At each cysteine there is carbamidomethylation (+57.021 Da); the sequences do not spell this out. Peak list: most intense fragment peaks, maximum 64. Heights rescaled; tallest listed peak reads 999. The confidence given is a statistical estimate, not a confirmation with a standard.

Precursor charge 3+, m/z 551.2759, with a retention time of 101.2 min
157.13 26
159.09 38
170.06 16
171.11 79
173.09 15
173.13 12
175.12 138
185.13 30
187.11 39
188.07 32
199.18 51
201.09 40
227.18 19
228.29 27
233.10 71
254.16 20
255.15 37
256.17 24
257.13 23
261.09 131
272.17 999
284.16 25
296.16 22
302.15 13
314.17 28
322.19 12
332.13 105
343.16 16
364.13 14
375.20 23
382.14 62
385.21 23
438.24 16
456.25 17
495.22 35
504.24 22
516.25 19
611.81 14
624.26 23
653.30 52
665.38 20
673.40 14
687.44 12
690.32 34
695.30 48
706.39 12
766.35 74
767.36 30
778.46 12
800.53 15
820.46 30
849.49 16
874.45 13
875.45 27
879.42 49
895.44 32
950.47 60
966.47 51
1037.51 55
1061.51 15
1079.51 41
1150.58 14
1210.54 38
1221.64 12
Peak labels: 175.12 = y1 +R | 272.17 = y2 +P | 516.25 = y4 +ED | 653.30 = y5 +H | 895.44 = y7 +EL | 966.47 = y8 +A | 1037.51 = y9 +A | 1150.58 = y10 +L | 1221.64 = y11 +A | 171.11 = b2 +GI | 302.15 = b3 +M | 254.16 = y2-18 | 255.15 = y2-17 | 157.13 = int(AL-28) | 173.09 = int(EA-28) | 185.13 = int(AL) | 201.09 = int(EA) | 233.10 = int(ME-28) | 256.17 = int(ALA) | 261.09 = int(ME) | 296.16 = int(EAL-18) | 314.17 = int(EAL) | 332.13 = int(MEA) | 364.13 = int(HED-18) | 382.14 = int(HED) | 385.21 = int(EALA)
Suggested sequence: GIMEALAAELHEDPR
ID confidence: 0.99
Other contenders: -
Matched intensity: 67%
Cleavages seen: 11 of 14
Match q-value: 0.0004
From protein: Short-chain dehydrogenase/reductase 3 (A0A8R2G730)
Position in protein: 204-218
Neutral mass: 1650.806 Da
Residues the ladder does not order: G1-I2, E9-L10, E12-D13

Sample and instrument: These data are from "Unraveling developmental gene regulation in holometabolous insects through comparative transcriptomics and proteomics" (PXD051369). Taxon: Bombyx mori. Experimental condition: material: whole animal; time: pupa, day 3 post-pupation; stage: pupa. Proteins were cut into peptides with trypsin. The mass spectrometer used was Orbitrap Exploris 480, with HCD as the fragmentation method.